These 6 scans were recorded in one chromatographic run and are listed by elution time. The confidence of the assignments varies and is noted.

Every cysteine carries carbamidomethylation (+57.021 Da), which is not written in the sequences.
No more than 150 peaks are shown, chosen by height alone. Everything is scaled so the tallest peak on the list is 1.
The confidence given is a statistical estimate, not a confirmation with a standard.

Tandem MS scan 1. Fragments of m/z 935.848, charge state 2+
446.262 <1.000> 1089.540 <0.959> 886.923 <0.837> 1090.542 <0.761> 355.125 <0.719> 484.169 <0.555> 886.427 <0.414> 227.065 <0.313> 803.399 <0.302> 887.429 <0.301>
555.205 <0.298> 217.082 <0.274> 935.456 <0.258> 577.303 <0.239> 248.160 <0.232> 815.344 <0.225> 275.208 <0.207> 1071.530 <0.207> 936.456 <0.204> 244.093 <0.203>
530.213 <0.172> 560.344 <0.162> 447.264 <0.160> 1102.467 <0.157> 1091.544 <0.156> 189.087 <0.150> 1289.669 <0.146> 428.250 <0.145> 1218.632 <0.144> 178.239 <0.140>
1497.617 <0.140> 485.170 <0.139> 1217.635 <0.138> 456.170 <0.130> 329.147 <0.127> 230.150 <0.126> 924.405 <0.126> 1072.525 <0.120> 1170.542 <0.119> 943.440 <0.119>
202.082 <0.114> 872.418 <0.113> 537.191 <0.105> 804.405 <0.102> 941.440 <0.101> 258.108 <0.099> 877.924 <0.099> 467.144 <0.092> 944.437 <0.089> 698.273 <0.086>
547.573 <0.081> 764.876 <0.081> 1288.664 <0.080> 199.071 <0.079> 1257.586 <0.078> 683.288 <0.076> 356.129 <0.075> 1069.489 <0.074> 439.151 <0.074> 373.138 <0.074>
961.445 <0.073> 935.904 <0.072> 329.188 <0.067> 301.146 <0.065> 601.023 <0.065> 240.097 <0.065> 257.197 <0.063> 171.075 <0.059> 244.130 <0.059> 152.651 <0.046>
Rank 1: SENS[+79.9663]STQSS[+79.9663]PEMPTTK
Probability: 30%
Runners-up: SENSS[+79.9663]TQSS[+79.9663]PEMPTTK (20%); SENSSTQS[+79.9663]S[+79.9663]PEMPTTK (15%); SENSST[+79.9663]QSS[+79.9663]PEMPTTK (10%)
Too few site-determining ions to place the modification firmly.
Annotation, assuming the first: 189.087 = a2, 199.071 = b2-H2O, 217.082 = b2, 230.150 = y2-H2O, 248.160 = y2, 428.250 = y4-H2O, 446.262 = y4, 447.264 = y4+i, 577.303 = y5, 803.399 = y7, 804.405 = y7+i, 872.418 = y8-H3PO4

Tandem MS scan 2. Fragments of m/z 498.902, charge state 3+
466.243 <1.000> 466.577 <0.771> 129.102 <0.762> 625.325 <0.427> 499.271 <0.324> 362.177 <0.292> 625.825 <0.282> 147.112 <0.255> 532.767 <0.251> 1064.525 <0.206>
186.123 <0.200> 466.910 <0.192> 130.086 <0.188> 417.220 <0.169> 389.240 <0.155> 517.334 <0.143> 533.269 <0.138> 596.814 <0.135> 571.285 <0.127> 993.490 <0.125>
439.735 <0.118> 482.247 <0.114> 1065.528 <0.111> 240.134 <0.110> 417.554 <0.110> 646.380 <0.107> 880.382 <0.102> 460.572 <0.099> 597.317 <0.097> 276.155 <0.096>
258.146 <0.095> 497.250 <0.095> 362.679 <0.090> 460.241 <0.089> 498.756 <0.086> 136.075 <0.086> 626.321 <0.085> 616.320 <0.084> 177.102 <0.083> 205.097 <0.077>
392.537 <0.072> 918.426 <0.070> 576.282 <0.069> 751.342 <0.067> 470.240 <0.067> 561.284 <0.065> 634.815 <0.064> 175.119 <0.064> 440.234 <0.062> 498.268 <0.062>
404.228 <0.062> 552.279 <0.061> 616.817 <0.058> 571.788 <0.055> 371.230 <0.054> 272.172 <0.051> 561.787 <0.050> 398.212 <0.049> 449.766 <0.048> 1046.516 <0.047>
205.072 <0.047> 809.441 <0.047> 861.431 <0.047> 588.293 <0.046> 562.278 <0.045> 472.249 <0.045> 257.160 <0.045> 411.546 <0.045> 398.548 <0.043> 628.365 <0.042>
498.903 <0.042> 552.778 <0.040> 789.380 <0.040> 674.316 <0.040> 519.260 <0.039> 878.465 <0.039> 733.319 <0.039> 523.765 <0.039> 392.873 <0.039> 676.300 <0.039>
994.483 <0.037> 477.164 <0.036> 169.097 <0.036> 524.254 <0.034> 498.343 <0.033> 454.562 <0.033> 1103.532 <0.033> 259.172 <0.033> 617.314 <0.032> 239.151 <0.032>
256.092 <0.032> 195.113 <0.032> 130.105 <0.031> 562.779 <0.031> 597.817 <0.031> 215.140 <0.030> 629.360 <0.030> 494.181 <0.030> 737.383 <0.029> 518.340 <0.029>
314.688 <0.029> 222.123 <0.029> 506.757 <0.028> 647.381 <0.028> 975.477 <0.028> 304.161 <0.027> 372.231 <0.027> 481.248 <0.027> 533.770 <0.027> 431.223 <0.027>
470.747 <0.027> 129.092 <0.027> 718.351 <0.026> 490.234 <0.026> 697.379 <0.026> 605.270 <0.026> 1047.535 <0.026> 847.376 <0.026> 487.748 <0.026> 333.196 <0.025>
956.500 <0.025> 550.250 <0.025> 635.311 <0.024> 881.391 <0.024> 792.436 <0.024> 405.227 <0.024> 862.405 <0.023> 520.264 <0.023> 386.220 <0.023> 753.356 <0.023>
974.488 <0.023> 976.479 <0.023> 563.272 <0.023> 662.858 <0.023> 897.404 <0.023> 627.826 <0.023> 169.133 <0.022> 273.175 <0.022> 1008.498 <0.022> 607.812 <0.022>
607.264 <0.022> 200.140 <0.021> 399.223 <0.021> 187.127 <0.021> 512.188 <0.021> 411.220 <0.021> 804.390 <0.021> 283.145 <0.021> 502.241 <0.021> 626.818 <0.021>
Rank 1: FGKADS[+79.9663]YEKLEK
Probability: 99%
Annotation: 129.102 = y1-H2O, 130.086 = y1-NH3, 130.105 = y1-H2O+i, 136.075 = imm(Y), 147.112 = y1, 177.102 = a2, 186.123 = int GK, 187.127 = int GK+i, 200.140 = int KA, 205.097 = b2, 257.160 = int GKA, 258.146 = y2-H2O, 259.172 = y4^2, 276.155 = y2, 314.688 = y5-H2O^2, 333.196 = b3, 371.230 = y3-H2O, 372.231 = y3-H2O+i, 386.220 = b4-H2O, 389.240 = y3, 404.228 = b4, 439.735 = y7-H3PO4^2, 440.234 = y7-H3PO4^2+i, 466.243 = p-H3PO4^3, 466.577 = p-H3PO4^3+i, 466.910 = p-H3PO4^3+2i, 497.250 = y8-H3PO4^2, 498.903 = p^3, 517.334 = y4, 518.340 = y4+i, 519.260 = b5, 520.264 = b5+i, 532.767 = y9-H3PO4^2, 533.269 = y9-H3PO4^2+i, 533.770 = y9-H3PO4^2+2i, 561.284 = b10-H3PO4^2, 561.787 = b10-H3PO4^2+i, 596.814 = y10-H3PO4^2, 597.317 = y10-H3PO4^2+i, 597.817 = y10-H3PO4^2+2i, 625.325 = y11-H3PO4^2, 625.825 = y11-H3PO4^2+i, 626.321 = y11-H3PO4^2+2i, 626.818 = y11-H3PO4^2+3i, 628.365 = y5-H2O, 629.360 = y5-NH3, 646.380 = y5, 647.381 = y5+i, 674.316 = y11^2, 751.342 = b7-H3PO4, 809.441 = y6, 878.465 = y7-H3PO4, 880.382 = b8-H3PO4, 881.391 = b8-H3PO4+i, 993.490 = y8-H3PO4, 1064.525 = y9-H3PO4, 1065.528 = y9-H3PO4+i

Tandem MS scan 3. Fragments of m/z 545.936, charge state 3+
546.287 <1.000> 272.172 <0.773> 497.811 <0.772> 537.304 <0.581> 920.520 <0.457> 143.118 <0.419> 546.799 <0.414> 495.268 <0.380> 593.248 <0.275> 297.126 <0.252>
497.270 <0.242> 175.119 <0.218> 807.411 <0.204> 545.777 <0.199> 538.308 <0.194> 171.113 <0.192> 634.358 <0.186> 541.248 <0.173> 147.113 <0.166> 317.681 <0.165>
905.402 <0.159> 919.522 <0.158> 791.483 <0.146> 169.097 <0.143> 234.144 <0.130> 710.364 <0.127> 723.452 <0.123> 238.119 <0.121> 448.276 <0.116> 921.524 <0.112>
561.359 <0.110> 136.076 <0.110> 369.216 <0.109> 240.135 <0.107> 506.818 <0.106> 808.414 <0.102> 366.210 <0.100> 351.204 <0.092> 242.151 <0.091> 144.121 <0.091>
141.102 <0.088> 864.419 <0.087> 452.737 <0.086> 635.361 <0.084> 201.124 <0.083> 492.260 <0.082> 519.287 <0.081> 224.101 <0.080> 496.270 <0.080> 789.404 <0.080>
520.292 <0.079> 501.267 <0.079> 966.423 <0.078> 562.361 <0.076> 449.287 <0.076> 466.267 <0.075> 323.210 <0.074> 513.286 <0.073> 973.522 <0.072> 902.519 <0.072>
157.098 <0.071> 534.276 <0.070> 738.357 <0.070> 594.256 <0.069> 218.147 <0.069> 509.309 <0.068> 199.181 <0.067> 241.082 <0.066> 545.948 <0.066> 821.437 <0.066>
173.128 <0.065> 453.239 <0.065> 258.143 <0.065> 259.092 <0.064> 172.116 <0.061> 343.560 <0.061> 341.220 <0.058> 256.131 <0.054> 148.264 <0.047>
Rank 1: APSLPAPPPSGAPGS[+79.9663]PR
Probability: 98%
Annotation: 141.102 = a2, 169.097 = b2, 173.128 = int SL-CO, 175.119 = y1, 201.124 = int SL, 238.119 = b3-H2O, 256.131 = b3, 272.172 = y2, 297.126 = y5^2, 341.220 = a4, 351.204 = b4-H2O, 369.216 = b4, 452.737 = y10-H3PO4^2, 453.239 = y10-H3PO4^2+i, 466.267 = b5, 495.268 = y5-H3PO4, 496.270 = y5-H3PO4+i, 501.267 = y11-H3PO4^2, 509.309 = a6, 513.286 = p-H3PO4^3, 519.287 = b6-H2O, 537.304 = b6, 538.308 = b6+i, 541.248 = y11-H2O^2, 593.248 = y5, 594.256 = y5+i, 634.358 = b7, 635.361 = b7+i, 710.364 = y8-H3PO4, 807.411 = y9-H3PO4, 808.414 = y9-H3PO4+i, 905.402 = y9

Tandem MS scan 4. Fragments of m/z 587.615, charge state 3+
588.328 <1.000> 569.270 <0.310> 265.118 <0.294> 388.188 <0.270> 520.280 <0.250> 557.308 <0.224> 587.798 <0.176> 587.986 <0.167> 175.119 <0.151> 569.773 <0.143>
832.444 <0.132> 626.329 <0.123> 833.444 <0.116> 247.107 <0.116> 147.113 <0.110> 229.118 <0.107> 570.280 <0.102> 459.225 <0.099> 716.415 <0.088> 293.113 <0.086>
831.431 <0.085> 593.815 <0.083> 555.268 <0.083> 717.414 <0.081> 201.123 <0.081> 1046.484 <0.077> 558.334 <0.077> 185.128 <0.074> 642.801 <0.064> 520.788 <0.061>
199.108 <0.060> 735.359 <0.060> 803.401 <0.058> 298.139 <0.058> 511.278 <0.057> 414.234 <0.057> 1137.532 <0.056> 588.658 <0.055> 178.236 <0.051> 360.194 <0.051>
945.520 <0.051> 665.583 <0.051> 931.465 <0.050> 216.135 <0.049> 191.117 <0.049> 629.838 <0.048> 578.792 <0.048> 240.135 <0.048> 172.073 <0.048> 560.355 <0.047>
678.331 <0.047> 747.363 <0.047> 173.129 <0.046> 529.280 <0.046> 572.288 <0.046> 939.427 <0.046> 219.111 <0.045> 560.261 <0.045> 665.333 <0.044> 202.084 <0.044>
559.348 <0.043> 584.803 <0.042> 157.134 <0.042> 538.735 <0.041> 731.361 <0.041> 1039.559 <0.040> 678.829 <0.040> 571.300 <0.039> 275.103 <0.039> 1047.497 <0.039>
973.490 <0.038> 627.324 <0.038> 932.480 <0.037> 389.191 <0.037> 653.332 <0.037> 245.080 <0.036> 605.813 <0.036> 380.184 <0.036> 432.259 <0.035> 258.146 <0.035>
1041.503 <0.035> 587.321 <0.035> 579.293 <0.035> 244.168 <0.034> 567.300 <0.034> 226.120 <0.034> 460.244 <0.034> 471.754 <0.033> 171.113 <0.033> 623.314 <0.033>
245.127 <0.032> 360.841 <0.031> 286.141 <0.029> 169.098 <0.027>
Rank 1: EYLAFPTSKS[+79.9663]PGAGQK
Probability: 95%
Annotation: 147.113 = y1, 157.134 = int LA-CO, 171.113 = int PT-CO, 185.128 = int LA, 191.117 = int AF-CO, 199.108 = int PT, 216.135 = int SK, 219.111 = int AF, 226.120 = int PGA, 245.127 = int FP, 258.146 = y2-NH3, 265.118 = a2, 275.103 = b2-H2O, 286.141 = int PTS, 293.113 = b2, 388.188 = b3-H2O, 389.191 = b3-H2O+i, 414.234 = int PTSK, 459.225 = b4-H2O, 460.244 = y5, 471.754 = y10-H3PO4^2, 520.280 = y11-H3PO4^2, 557.308 = y6, 560.261 = y11-H2O^2, 569.270 = y11^2, 569.773 = y11^2+i, 570.280 = y11^2+2i, 593.815 = y12-H3PO4^2, 626.329 = y7-H3PO4, 642.801 = y12^2, 678.331 = y13^2, 678.829 = y13^2+i, 939.427 = y9, 1039.559 = y11-H3PO4, 1137.532 = y11

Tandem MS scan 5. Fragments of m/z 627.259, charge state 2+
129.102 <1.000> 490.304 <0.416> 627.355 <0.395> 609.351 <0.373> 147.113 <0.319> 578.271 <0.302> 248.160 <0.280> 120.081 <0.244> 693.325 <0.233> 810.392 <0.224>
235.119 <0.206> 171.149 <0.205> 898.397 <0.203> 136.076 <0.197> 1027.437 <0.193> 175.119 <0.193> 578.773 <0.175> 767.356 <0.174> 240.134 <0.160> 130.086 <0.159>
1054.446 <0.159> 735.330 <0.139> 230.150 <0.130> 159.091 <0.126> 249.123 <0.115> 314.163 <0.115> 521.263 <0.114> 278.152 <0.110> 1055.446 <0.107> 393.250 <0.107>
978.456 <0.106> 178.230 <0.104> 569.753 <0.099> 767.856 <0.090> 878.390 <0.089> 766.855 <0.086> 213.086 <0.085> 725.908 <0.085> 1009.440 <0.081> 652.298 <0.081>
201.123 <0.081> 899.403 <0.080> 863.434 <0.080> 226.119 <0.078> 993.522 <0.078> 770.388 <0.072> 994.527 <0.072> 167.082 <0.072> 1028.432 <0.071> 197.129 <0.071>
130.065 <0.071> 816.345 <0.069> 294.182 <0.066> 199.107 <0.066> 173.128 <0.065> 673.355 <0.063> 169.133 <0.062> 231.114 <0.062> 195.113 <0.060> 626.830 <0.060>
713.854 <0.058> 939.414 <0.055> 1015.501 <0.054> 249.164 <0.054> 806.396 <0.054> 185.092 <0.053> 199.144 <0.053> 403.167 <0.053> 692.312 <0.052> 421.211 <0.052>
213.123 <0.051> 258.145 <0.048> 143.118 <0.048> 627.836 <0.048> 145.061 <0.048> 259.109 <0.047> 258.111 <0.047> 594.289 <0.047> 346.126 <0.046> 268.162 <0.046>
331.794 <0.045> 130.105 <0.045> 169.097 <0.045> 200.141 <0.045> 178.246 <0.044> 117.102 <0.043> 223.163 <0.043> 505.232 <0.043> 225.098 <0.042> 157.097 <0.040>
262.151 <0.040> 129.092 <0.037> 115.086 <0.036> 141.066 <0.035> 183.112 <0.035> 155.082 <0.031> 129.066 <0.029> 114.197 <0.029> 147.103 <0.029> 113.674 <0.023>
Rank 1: KEYT[+79.9663]MGWMK
Probability: 99%
Annotation: 129.102 = y1-H2O, 130.086 = y1-NH3, 130.105 = y1-H2O+i, 136.076 = imm(Y), 147.113 = y1, 159.091 = imm(W), 230.150 = a2, 240.134 = b2-H2O, 258.145 = b2, 278.152 = y2, 421.211 = b3, 521.263 = y4, 578.271 = p-H3PO4^2, 578.773 = p-H3PO4^2+i, 652.298 = y5, 692.312 = b6-H3PO4, 735.330 = y6-H3PO4, 878.390 = b7-H3PO4, 898.397 = y7-H3PO4, 899.403 = y7-H3PO4+i, 1009.440 = b8-H3PO4, 1027.437 = y8-H3PO4, 1028.432 = y8-H3PO4+i

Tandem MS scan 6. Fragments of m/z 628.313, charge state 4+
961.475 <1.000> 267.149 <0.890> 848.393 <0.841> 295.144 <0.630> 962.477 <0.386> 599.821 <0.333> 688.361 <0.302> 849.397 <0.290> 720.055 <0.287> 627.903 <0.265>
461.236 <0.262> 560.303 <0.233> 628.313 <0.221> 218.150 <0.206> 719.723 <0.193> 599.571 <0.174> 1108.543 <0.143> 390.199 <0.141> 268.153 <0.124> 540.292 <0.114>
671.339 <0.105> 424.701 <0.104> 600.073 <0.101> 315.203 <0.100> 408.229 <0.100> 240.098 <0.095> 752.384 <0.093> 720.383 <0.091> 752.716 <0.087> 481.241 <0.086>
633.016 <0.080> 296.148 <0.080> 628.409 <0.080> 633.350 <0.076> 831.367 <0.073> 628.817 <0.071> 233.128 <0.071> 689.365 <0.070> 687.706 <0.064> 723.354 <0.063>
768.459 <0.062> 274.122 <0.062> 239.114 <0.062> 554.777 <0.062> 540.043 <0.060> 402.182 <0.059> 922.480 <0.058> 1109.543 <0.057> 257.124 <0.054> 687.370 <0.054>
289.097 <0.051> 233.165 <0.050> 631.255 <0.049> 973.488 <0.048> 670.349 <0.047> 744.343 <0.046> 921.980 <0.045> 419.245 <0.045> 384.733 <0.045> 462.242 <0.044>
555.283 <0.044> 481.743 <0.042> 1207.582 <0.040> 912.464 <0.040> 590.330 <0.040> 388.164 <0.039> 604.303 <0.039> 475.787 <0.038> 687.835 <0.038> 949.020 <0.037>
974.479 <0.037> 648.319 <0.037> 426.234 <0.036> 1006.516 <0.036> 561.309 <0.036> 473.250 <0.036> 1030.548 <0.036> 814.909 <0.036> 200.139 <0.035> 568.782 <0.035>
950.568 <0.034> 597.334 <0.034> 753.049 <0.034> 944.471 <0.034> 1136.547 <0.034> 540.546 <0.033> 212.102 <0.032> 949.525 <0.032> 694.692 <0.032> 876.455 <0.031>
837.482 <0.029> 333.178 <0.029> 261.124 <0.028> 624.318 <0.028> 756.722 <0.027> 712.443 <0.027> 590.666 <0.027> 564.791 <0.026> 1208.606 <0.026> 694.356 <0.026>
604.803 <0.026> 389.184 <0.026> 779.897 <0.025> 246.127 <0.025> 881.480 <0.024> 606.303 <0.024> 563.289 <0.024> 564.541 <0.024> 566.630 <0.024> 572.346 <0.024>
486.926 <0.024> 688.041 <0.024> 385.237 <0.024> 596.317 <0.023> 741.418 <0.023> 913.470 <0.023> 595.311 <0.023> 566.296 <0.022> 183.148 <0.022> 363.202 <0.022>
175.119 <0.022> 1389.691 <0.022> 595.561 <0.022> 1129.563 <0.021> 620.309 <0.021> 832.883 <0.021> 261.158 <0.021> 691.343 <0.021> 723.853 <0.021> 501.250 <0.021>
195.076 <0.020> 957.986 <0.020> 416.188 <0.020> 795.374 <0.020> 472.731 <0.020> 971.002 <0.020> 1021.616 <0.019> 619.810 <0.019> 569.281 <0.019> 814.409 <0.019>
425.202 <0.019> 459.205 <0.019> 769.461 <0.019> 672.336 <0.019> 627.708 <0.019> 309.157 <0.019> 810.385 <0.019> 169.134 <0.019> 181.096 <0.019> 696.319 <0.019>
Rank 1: [-17.0265]-QQPYQM[+15.9949]RPSLYALS[+79.9663]PVKEPAK
Probability: 90%
Annotation: 200.139 = y2-H2O, 212.102 = a2, 218.150 = y2, 240.098 = b2, 309.157 = a3, 315.203 = y3, 384.733 = y7^2, 385.237 = y7^2+i, 419.245 = y8-H3PO4^2, 426.234 = y4-H2O, 475.787 = y9-H3PO4^2, 560.303 = y10^2, 572.346 = y5, 628.313 = p^4, 696.319 = b11^2, 741.418 = y14-H3PO4^2, 768.459 = y7, 769.461 = y7+i, 837.482 = y8-H3PO4, 950.568 = y9-H3PO4, 1021.616 = y10-H3PO4, 1030.548 = y9-H2O

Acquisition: The sample was prepared from Mus musculus. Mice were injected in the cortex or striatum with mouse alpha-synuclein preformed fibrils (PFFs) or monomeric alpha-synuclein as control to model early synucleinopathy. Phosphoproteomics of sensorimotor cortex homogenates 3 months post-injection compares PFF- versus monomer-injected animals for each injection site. The digest was prepared with trypsin. The instrument in this experiment was Orbitrap Fusion Lumos; ions were fragmented by HCD.